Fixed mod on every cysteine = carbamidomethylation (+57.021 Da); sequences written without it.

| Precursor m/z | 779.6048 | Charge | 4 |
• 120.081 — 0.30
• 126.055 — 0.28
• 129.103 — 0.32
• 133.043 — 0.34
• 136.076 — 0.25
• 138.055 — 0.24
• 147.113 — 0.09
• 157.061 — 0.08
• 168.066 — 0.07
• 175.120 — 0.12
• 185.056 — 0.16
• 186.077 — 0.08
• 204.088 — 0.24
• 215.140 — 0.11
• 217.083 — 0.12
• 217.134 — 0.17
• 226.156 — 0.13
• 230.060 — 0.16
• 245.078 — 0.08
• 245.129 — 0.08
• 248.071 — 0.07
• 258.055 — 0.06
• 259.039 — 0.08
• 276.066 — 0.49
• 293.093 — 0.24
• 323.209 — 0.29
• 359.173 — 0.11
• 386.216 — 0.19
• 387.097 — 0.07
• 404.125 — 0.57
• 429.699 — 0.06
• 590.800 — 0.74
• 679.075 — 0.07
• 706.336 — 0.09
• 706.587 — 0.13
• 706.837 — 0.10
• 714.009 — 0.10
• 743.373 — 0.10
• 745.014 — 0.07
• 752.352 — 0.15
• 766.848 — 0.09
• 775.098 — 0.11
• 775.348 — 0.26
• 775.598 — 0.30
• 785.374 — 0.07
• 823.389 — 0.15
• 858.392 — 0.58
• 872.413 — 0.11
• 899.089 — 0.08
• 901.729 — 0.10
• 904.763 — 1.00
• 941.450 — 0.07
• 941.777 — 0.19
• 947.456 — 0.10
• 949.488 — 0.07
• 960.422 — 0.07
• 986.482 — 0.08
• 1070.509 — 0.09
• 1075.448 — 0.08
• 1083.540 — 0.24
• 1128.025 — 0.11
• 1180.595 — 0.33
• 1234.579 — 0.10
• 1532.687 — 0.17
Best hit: CDQPFNVDCGDRTELQPPKPNSQCPR
Conf.: probable
Also possible: nothing close
Formula: C127H199N41O45S3 | Calculated monoisotopic mass: 3114.3706 Da | Mass error: +6.3 ppm | Share of listed intensity explained: 64% | Bonds covered: 12 of 25 | Taxon: Bombyx mori | Order not shown by the fragments: C1-D2, C9-Q16, P20-P25
Matched peaks:
120.081: Imm-F
133.043: a1
175.120: y1
217.134: int. PF-28
226.156: int. PK
245.129: int. PF
248.071: a2
258.055: b2-18
276.066: b2
323.209: int. PPK
359.173: int. PFN
387.097: b3-17
404.125: b3
429.699: y7(2+)
590.800: y10(2+)
714.009: y18(3+)
752.352: y19(3+)
775.098: prec-18(4+)
775.348: prec-17(4+)
775.598: prec-17(4+)+i
785.374: y20(3+)
823.389: y21(3+)
858.392: y7
872.413: y22(3+)
904.763: y23(3+)
947.456: y24(3+)
986.482: y8
1070.509: y18(2+)
1083.540: y9
1128.025: y19(2+)
1180.595: y10
1234.579: y21(2+)

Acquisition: Material from Bombyx mori was analysed. Sample conditions: extract: HILIC glycopeptide enrichment, trypsin in-solution digest. Digestion was done with trypsin. Fragmentation was carried out by HCD, with Q Exactive HF as the instrument.